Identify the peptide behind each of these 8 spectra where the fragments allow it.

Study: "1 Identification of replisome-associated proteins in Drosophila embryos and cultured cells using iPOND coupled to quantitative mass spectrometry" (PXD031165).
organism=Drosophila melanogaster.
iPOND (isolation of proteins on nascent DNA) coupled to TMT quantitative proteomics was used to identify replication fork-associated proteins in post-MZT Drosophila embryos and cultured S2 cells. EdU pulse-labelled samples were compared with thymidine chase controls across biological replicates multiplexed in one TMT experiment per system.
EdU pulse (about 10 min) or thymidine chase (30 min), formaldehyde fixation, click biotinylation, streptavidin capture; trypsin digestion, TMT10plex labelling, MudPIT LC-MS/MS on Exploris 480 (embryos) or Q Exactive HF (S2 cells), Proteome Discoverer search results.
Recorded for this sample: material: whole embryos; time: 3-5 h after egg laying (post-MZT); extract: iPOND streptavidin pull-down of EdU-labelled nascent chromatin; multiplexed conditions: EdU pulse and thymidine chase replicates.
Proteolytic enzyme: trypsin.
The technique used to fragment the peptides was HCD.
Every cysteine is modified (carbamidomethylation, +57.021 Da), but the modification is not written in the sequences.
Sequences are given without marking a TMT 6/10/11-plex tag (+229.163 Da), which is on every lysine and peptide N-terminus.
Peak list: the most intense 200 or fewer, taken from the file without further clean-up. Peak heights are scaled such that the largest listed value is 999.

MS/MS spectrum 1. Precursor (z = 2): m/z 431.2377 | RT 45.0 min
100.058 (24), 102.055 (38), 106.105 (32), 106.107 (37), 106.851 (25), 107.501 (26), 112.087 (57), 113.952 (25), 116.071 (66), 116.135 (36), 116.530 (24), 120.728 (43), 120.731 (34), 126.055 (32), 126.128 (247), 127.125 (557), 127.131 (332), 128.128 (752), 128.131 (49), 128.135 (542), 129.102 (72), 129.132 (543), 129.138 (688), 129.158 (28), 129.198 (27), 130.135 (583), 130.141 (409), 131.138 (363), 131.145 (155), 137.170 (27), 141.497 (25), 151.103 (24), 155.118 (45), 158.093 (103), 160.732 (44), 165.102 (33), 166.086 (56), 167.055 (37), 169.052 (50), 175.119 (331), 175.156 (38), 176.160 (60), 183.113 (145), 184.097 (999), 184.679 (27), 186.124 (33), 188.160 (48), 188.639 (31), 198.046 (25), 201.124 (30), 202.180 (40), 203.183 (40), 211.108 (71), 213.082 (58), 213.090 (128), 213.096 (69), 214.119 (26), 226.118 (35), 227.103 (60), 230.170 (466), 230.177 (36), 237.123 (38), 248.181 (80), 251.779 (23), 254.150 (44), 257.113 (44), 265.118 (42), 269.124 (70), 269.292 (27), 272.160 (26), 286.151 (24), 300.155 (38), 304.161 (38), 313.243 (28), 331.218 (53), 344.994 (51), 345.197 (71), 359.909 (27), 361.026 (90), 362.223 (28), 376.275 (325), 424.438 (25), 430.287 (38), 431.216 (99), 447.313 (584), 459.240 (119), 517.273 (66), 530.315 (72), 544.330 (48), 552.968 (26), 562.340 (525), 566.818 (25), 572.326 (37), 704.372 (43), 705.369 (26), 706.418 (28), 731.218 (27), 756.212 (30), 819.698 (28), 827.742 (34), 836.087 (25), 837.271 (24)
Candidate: none found

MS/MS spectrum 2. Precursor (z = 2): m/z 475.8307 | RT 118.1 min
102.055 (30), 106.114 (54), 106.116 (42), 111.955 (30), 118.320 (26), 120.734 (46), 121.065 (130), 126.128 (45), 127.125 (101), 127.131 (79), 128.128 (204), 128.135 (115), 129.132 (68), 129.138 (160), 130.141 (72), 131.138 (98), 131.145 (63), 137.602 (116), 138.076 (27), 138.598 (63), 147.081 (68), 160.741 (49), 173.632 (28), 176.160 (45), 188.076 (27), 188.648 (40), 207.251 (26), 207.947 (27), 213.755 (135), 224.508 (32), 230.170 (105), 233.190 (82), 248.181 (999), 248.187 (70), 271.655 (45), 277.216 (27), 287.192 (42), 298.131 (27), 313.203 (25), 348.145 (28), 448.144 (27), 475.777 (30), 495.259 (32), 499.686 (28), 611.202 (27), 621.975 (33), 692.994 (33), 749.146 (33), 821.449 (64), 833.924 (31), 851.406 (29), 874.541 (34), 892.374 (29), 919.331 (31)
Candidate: no peptide assigned

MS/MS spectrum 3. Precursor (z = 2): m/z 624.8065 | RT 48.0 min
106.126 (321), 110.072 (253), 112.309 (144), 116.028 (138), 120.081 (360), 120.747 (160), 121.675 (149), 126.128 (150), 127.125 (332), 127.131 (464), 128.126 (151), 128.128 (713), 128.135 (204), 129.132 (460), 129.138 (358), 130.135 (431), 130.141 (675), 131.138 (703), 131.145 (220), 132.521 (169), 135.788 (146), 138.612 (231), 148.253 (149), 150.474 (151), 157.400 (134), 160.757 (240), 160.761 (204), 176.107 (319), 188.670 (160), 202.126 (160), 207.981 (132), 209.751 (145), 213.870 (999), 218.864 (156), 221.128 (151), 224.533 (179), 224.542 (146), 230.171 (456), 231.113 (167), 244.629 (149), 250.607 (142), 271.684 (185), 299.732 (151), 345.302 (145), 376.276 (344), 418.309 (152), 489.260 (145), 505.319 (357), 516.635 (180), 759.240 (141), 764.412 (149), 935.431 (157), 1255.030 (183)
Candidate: unidentified

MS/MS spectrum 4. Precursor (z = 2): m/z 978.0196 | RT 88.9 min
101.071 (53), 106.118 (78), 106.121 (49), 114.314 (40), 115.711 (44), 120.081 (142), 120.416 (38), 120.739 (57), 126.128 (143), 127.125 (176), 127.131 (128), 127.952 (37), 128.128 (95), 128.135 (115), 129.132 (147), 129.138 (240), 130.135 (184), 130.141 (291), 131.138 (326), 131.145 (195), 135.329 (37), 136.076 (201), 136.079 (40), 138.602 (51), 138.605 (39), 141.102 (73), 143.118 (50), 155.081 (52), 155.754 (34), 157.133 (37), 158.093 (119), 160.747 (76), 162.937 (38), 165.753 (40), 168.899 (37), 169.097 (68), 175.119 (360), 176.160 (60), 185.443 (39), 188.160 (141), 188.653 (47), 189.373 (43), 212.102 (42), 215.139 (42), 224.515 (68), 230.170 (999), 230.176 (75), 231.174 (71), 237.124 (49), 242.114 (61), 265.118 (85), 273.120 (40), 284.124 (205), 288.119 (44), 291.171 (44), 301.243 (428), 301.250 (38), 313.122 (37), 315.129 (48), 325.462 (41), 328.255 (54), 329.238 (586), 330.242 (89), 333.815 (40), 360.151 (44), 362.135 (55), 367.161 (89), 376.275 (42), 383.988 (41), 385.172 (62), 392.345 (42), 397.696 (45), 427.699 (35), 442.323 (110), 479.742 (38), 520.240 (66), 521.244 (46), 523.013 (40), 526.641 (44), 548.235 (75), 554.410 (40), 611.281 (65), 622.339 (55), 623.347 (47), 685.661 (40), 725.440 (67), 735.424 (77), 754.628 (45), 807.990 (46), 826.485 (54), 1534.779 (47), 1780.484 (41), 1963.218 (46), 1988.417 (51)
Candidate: VIPADTYLIEFSSDR, 0.75
Peak assignments: 120.081 -> imm. F; 126.128 -> reporter ion; 127.125 -> reporter ion; 127.131 -> reporter ion; 128.128 -> reporter ion; 128.135 -> reporter ion; 129.132 -> reporter ion; 129.138 -> reporter ion; 130.135 -> reporter ion; 130.141 -> reporter ion; 131.138 -> reporter ion; 131.145 -> reporter ion; 136.076 -> imm. Y; 158.093 -> y_1-NH3; 175.119 -> y_1; 230.170 -> whole tag; 231.174 -> whole tag iso1; 273.120 -> y_2-NH3; 284.124 -> internal-PAD; 288.119 -> internal-ADT; 301.243 -> a_1; 329.238 -> b_1; 330.242 -> b_1 iso1; 360.151 -> y_3-NH3; 385.172 -> internal-PADT; 442.323 -> b_2; 548.235 -> internal-PADTY; 611.281 -> y_5; 725.440 -> b_5; 826.485 -> b_6

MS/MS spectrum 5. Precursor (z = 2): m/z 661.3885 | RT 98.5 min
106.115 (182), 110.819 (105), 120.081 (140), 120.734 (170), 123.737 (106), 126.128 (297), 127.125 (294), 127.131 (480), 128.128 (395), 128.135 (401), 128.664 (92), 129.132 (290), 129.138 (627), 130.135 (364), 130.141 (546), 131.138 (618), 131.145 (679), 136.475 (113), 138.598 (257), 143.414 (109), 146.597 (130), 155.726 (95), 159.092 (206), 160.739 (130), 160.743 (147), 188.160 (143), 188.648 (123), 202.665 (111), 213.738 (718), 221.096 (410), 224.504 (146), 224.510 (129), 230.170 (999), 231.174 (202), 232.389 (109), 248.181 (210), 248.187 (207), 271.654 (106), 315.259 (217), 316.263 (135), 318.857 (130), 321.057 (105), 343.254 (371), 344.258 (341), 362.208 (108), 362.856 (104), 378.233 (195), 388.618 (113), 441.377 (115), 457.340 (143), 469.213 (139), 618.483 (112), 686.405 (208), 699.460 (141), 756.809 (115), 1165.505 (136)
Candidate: unassigned

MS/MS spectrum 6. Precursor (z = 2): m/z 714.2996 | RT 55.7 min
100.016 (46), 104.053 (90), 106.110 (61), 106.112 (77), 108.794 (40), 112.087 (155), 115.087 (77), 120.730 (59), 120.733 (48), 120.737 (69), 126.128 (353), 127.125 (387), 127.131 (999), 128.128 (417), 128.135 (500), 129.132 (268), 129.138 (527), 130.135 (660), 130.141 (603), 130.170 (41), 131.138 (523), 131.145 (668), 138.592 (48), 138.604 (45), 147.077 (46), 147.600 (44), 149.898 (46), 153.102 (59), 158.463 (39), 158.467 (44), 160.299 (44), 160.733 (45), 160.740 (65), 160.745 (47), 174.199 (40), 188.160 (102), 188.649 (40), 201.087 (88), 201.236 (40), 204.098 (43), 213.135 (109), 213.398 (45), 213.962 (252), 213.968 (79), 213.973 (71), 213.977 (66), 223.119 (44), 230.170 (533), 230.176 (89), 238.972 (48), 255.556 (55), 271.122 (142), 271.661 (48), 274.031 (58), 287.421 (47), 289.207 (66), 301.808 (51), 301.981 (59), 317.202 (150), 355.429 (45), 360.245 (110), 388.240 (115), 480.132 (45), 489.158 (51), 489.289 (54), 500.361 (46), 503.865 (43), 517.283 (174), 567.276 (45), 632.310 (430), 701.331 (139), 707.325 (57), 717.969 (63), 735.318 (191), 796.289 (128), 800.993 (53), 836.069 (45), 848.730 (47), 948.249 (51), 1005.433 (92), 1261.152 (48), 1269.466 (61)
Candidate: none found

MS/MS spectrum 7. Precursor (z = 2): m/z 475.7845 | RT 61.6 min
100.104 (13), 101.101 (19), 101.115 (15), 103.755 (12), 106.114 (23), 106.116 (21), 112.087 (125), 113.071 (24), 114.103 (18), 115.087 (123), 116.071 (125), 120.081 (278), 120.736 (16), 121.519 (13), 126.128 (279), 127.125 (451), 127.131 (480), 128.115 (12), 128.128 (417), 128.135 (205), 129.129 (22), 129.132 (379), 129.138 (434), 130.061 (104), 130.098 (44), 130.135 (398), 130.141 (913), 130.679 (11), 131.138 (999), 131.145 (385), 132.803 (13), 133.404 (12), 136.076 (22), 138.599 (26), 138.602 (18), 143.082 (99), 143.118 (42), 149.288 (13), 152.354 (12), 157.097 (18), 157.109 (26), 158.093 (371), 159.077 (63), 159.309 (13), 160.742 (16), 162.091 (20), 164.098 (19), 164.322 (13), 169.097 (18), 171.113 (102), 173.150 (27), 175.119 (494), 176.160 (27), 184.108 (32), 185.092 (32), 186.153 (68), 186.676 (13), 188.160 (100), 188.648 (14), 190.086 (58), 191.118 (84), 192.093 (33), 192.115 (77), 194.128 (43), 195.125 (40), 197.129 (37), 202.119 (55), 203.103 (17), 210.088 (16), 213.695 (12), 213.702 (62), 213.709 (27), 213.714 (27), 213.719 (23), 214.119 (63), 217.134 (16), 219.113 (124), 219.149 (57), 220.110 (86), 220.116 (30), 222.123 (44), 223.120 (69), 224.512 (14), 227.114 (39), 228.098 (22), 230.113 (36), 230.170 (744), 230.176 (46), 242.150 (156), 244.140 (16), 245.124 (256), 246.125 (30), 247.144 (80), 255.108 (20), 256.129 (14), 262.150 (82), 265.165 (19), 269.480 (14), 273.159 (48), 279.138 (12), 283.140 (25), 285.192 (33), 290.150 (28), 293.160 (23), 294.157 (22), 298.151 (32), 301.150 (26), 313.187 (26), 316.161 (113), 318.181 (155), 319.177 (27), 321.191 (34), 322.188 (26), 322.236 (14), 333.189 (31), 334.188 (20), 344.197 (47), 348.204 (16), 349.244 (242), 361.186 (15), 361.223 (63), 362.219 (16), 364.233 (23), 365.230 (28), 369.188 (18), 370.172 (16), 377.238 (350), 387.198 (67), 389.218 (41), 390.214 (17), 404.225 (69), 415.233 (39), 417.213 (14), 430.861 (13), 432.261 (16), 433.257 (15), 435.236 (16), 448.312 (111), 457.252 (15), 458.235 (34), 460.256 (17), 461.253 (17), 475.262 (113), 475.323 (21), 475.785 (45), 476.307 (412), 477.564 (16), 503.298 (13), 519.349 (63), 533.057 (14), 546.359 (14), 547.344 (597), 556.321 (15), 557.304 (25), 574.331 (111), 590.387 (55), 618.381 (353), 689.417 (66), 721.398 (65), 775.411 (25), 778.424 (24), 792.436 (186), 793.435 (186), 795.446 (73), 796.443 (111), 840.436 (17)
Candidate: FVAAASR, 0.50
Peak assignments: 112.087 -> imm. R-NH3; 115.087 -> internal-AA-CO; 120.081 -> imm. F; 126.128 -> reporter ion; 127.125 -> reporter ion; 127.131 -> reporter ion; 128.128 -> reporter ion; 128.135 -> reporter ion; 129.129 -> reporter ion; 129.132 -> reporter ion; 129.138 -> reporter ion; 130.135 -> reporter ion; 130.141 -> reporter ion; 131.138 -> reporter ion; 131.145 -> reporter ion; 143.082 -> internal-AA; 143.118 -> internal-VA-CO; 157.109 -> y_1-H2O; 158.093 -> y_1-NH3; 159.077 -> internal-AS; 171.113 -> internal-VA; 175.119 -> y_1; 214.119 -> internal-AAA; 230.113 -> internal-AAS; 230.170 -> whole tag; 242.150 -> internal-VAA; 244.140 -> y_2-H2O; 245.124 -> y_2-NH3; 246.125 -> y_2-NH3 iso1; 262.150 -> y_2; 301.150 -> internal-AAAS; 313.187 -> internal-VAAA; 316.161 -> y_3-NH3; 333.189 -> y_3; 349.244 -> a_1; 377.238 -> b_1; 387.198 -> y_4-NH3; 404.225 -> y_4; 448.312 -> a_2; 457.252 -> y_5-H2O; 458.235 -> y_5-NH3; 475.785 -> p++; 519.349 -> a_3; 547.344 -> b_3; 556.321 -> y_6-H2O; 557.304 -> y_6-NH3; 574.331 -> y_6; 590.387 -> a_4; 618.381 -> b_4; 689.417 -> b_5

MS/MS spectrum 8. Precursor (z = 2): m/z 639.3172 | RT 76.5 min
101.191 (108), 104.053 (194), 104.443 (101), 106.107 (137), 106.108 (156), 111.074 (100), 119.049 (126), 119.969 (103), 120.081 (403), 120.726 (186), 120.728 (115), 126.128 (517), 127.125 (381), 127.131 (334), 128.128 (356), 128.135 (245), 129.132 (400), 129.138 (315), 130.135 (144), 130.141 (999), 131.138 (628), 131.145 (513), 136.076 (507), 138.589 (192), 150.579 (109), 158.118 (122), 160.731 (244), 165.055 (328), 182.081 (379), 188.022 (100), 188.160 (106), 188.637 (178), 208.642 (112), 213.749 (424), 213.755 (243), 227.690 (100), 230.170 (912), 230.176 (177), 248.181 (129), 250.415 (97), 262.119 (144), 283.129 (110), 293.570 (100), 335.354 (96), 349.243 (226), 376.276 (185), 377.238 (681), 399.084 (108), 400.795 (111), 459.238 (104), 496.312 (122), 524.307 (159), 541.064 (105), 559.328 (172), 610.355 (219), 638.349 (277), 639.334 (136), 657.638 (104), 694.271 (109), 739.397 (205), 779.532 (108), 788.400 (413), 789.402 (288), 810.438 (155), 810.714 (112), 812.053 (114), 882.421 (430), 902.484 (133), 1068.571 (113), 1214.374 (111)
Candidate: no confident match